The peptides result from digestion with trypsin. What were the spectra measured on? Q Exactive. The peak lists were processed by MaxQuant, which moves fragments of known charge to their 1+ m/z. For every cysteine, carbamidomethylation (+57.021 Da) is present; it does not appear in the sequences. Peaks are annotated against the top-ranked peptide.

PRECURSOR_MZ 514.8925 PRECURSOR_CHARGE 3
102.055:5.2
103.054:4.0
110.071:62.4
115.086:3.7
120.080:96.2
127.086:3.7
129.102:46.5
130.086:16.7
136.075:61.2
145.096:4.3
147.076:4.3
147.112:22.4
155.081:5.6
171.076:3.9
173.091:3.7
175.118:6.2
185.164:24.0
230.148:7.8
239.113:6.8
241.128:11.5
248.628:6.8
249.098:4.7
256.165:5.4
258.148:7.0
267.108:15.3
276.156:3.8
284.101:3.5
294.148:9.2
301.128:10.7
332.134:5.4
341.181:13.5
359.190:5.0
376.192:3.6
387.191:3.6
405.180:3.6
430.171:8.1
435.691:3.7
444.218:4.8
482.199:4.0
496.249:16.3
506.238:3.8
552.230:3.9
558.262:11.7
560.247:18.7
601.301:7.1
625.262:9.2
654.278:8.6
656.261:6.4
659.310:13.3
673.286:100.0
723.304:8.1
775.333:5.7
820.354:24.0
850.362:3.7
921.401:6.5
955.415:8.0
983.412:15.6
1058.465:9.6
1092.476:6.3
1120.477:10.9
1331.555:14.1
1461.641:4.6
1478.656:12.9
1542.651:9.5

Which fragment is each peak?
{"147.112": "y_1+", "294.148": "y_2+", "560.247": "y_4+", "723.304": "y_5+", "435.691": "y_6++", "387.191": "b_3+", "444.218": "b_4+", "558.262": "b_5+", "673.286": "b_6+", "820.354": "b_7+", "983.412": "b_8+", "1120.477": "b_9+", "625.262": "b_10++", "129.102": "y_1-H2O+", "130.086": "y_1-NH3+", "230.148": "y_2-CH4SO+", "359.190": "y_3-CH4SO+", "405.180": "y_3-H2O+", "496.249": "y_4-CH4SO+", "659.310": "y_5-CH4SO+", "921.401": "y_7-CH4SO+", "241.128": "b_2-NH3+", "656.261": "b_6-NH3+", "552.230": "b_9-NH3++", "1092.476": "a_9+", "1542.651": "p+", "239.113": "int(HE-CO)", "249.098": "int(HE-H2O)", "267.108": "int(HE)", "301.128": "int(YH)", "430.171": "int(YHE)", "102.055": "immonium E", "110.071": "immonium H", "120.080": "immonium F", "136.075": "immonium Y"}

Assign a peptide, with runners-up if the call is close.
TREGNDFYHEM(ox)K (near certain, 99%)

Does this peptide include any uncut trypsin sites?
Missed cleavages: 1; C-terminal to R2.

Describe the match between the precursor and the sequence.
The m/z should be 514.8929 in theory, so the error is -0.8 ppm.

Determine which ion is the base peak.
The ion at m/z 673.286 is b_6+, corresponding to the first 6 residues (TREGND), charge 1+.